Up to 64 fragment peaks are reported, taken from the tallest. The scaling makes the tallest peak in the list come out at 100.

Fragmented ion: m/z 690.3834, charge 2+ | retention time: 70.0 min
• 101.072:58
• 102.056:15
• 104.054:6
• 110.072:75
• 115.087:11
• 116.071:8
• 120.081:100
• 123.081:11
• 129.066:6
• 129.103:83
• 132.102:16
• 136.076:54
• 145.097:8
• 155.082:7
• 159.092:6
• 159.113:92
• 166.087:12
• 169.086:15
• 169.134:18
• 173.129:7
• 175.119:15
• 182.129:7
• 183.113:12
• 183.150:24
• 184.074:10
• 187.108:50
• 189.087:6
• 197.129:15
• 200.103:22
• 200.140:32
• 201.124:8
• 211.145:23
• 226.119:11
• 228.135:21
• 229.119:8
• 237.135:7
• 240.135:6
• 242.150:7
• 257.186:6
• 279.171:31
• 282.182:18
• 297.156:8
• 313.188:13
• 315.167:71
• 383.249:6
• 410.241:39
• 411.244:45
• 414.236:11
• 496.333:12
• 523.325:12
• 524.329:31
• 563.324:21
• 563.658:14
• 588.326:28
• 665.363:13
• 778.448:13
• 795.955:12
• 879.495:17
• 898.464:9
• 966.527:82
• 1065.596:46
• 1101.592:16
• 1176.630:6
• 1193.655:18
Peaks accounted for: 132.102 is y1 +L, 279.171 is y2 +F, 665.363 is y5 +RTE, 778.448 is y6 +L, 879.495 is y7 +T, 966.527 is y8 +S, 1065.596 is y9 +V, 1193.655 is y10 +Q, 187.108 is b2 +SV, 315.167 is b3 +Q, 414.236 is b4 +V, 1101.592 is b10, 1176.630 is y10-NH3, 588.326 is y10-H2O^2, 297.156 is b3-H2O, 159.113 is a2, 189.087 is internal-ST, 200.140 is internal-VQ-CO, 228.135 is internal-VQ, 101.072 is immonium Q, 102.056 is immonium E, 120.081 is immonium F
Interpretation: SVQVSTLRTEFL
ID confidence: confident
Other possibilities: nothing close
Elemental formula: C61H102N16O20
Theoretical neutral mass: 1378.7456 Da
Error: +4.8 ppm
Share of listed intensity explained: 50%
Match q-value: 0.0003
Measured neutral mass: 1378.752 Da

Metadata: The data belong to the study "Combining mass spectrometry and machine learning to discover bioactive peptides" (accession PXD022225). Sampled organism(s): Mus musculus. Keep in mind that nobody digested this sample with a protease before measuring it. The technique used to fragment the peptides was HCD.